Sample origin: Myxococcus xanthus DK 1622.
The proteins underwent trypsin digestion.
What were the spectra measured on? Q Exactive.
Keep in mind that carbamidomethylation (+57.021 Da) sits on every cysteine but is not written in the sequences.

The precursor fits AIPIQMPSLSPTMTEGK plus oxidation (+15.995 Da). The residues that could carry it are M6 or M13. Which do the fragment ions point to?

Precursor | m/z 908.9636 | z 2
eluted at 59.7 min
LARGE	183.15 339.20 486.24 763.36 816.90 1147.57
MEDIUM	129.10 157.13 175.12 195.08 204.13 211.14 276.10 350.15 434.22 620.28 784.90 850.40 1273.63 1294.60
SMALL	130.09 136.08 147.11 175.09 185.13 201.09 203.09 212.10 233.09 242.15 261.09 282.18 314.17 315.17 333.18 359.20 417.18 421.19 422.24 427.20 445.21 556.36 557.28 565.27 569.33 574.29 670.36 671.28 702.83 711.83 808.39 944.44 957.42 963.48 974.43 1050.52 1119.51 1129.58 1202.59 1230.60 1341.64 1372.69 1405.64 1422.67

It sits on M6: AIPIQM[Oxidation]PSLSPTMTEGK. Modification at M6 explains y7 at 763.36, y8 at 850.40 and y11 at 1147.57; modification at M13 does not.

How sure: 99%
What each peak is: 1147.57 is y11, 339.20 is internal PIQ, 816.90 is y15++, 486.24 is internal PIQM[Oxidation], 183.15 is internal IP-CO, 763.36 is y7, 211.14 is internal IP, 1294.60 is y12, 850.40 is y8, 276.10 is internal QM[Oxidation], 784.90 is y15-CH4SO++, 204.13 is y2, 434.22 is y4, 157.13 is a2, 129.10 is y1-H2O, 702.83 is y13-H2O++, 1230.60 is y12-CH4SO, 185.13 is b2, 1050.52 is y10, 147.11 is y1, 333.18 is y3, 417.18 is internal SPTM, 282.18 is b3, 574.29 is y11++, 711.83 is y13++, 242.15 is internal IQ, 963.48 is y9, 1405.64 is y13-NH3, 808.39 is y15-NH3++, 1422.67 is y13, 670.36 is b6, 445.21 is internal M[Oxidation]PSL, 565.27 is y5, 315.17 is y3-H2O, 130.09 is y1-NH3, 233.09 is internal TM